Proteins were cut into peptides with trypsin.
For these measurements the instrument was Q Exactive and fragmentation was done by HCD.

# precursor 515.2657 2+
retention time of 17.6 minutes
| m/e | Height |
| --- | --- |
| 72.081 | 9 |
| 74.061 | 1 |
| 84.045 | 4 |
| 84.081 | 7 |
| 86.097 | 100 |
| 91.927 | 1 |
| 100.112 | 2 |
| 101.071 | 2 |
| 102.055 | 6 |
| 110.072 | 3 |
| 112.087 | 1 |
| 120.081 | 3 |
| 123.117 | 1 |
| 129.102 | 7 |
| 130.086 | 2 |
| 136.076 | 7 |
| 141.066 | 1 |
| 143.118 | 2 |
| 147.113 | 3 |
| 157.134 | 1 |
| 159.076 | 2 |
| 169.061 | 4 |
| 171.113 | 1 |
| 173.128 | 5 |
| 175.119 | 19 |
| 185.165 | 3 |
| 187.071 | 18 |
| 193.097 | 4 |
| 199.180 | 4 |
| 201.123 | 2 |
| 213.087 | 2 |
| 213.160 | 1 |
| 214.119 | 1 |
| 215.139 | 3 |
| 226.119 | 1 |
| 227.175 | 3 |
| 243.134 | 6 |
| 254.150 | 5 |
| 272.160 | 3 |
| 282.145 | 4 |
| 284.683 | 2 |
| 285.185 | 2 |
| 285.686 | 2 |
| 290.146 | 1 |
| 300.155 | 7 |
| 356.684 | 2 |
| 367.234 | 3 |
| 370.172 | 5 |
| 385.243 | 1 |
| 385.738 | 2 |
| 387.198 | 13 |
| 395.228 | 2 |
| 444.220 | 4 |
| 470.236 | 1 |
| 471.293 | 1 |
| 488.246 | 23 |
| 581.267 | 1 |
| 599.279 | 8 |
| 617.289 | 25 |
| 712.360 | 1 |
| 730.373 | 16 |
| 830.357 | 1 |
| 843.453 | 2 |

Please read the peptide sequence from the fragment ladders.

Neutral mass 1028.517 Da (precursor m/z 515.2657, 2+).

y-ion series, C-terminus onward, starting at 19.018 (water plus a proton):
y1 175.119: +156.101 = R
y2 290.146: +115.027 = D
y3 387.198: +97.052 = P
y4 488.246: +101.048 = T
y5 617.289: +129.043 = E
y6 730.373: +113.084 = L/I
y7 843.453: +113.080 = L/I
How far from the last y ion to MH+? 186.07 = a gap consistent with W, or A + D, or E + G

Take a proton (1.007) as the start and read the b series from the N-terminus:
b 187.071: +186.064 = a gap consistent with W, or A + D, or E + G
b 300.155: +113.084 = L/I

What the steps support is (186.064 Da)LLETPDR; they leave the rest open. L is written for L/I.

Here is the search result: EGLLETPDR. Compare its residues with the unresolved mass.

EG accounts for the 186.064 gap (calc. 186.064).
Calculated mass 1028.514 Da; observed 1028.517 Da.

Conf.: 99%
Assignments:
74.061  imm(T)
84.045  imm(E-H2O)
86.097  imm(L/I)
102.055  a1
112.087  imm(R-NH3)
143.118  internal GL-CO
159.076  a2
169.061  b2-H2O
171.113  internal GL
175.119  y1
187.071  b2
199.180  internal LL-CO
213.087  internal PD
215.139  internal LE-CO
227.175  internal LL
243.134  internal LE
272.160  a3
282.145  b3-H2O
290.146  y2
300.155  b3
356.684  y6-H2O^2
370.172  y3-NH3
387.198  y3
395.228  b4-H2O
470.236  y4-H2O
488.246  y4
599.279  y5-H2O
617.289  y5
712.360  y6-H2O
730.373  y6
843.453  y7